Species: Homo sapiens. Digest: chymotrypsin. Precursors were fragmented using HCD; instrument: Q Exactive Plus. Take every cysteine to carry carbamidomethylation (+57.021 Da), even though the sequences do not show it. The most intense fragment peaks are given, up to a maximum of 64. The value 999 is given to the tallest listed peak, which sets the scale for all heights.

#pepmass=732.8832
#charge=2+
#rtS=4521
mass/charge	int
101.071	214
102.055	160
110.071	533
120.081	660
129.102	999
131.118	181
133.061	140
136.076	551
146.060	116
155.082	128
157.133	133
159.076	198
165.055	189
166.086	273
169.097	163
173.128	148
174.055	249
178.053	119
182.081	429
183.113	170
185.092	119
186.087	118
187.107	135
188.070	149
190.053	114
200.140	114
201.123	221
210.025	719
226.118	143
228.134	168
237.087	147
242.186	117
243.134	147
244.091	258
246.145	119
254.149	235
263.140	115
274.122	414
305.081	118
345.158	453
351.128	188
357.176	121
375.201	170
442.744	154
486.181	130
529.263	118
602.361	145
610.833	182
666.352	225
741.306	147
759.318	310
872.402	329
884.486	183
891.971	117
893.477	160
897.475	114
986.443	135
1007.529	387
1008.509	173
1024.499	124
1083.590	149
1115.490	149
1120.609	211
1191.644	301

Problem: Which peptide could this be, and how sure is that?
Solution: ICAINNISRQIY, very strong

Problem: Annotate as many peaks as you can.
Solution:
| m/z | ion |
|---|---|
| 182.08 | y1 +Y |
| 666.35 | y5 |
| 893.48 | y7 +NI |
| 1007.53 | y8 +N |
| 1120.61 | y9 +I |
| 1191.64 | y10 +A |
| 274.12 | b2 +IC |
| 345.16 | b3 +A |
| 101.07 | immonium Q |
| 136.08 | immonium Y |

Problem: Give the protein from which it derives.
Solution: DCC-interacting protein 13-beta (APPL2, Q8NEU8), residues 367 to 378.